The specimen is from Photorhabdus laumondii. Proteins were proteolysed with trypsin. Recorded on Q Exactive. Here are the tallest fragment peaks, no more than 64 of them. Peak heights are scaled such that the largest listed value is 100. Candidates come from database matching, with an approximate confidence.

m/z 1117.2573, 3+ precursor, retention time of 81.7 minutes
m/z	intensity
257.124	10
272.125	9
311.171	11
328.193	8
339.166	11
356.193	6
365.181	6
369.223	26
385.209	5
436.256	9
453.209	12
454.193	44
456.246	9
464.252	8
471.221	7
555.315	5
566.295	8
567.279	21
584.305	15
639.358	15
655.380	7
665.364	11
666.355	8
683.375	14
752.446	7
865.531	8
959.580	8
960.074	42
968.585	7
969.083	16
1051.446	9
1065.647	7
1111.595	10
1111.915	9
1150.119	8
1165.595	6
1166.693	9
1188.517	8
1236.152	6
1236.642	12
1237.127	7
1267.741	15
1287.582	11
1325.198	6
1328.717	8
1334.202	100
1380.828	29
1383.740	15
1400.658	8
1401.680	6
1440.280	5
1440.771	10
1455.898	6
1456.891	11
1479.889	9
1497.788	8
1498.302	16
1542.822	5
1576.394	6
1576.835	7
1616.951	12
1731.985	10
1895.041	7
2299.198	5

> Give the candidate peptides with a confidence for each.
QAGVDLVPVGDFAWYDHVLTTSLLLGNVPPR
P(correct): 99%
Alternative assignments: -

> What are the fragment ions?
ion	m/z
y3	369.22
y6	639.36
y7	752.45
y8	865.53
y10	1065.65
y11	1166.69
y12	1267.74
y13	1380.83
y14	1479.89
y15	1616.95
y16	1731.99
y17	1895.04
y20^2+	1150.12
y22^2+	1236.15
y24^2+	1334.20
y25^2+	1383.74
y26^2+	1440.28
y27^2+	1497.79
b3	257.12
b4	356.19
b5	471.22
b6	584.31
b7	683.38
y24-H2O^2+	1325.20
b4-NH3	339.17
b5-H2O	453.21
b5-NH3	454.19
b6-H2O	566.30
b6-NH3	567.28
b7-H2O	665.36
b7-NH3	666.36
a4	328.19
a7	655.38
precursor-NH3^3+	1111.60
int(GVD)	272.13
int(NVP)	311.17
int(GVDL)	385.21
precursor-NH3^3+ M+1	1111.92
y22^2+ M+1	1236.64
y22^2+ M+2	1237.13
y26^2+ M+1	1440.77
y27^2+ M+1	1498.30

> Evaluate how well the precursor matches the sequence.
The calculated m/z comes out at 1117.2575, for an error of -0.2 ppm.

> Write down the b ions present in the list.
b3, b4, b5, b6 and b7.

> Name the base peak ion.
The peak at m/z 1334.202 is assigned to y24^2+, which represents the last 24 residues (PVGDFAWYDHVLTTSLLLGNVPPR), charge 2+.